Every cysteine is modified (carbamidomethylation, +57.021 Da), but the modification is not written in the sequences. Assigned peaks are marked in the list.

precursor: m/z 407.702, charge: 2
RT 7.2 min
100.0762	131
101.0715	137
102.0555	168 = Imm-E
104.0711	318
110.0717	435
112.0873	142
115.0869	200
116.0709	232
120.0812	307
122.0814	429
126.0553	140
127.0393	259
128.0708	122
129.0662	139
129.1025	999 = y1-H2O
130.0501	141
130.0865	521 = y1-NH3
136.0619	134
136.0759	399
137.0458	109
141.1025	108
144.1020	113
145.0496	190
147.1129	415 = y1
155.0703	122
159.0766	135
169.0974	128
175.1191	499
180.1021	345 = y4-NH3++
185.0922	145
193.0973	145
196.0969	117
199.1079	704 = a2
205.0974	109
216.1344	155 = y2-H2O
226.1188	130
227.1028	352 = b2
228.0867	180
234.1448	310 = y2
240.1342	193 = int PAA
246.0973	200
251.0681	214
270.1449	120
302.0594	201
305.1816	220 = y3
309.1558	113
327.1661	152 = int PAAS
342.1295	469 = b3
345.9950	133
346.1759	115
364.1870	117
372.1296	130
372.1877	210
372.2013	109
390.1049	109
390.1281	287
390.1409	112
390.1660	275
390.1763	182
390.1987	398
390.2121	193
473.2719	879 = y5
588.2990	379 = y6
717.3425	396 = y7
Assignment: PEDPAASK (99%)
Molecular formula: C34H55N9O14; Intensity explained: 42%; Bond coverage: 6 of 7; Protein: Glycogen phosphorylase (GPH1, P06738); Protein positions: 147-154; Cleavage: one end was not made by the enzyme; Residues whose order the peaks leave open: P4-A5

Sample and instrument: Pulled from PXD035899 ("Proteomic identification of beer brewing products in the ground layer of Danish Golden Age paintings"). Conditions of this sample: material: painting ground layer (canvas). The sample was digested using trypsin. Spectra were recorded on Q Exactive HF using HCD fragmentation.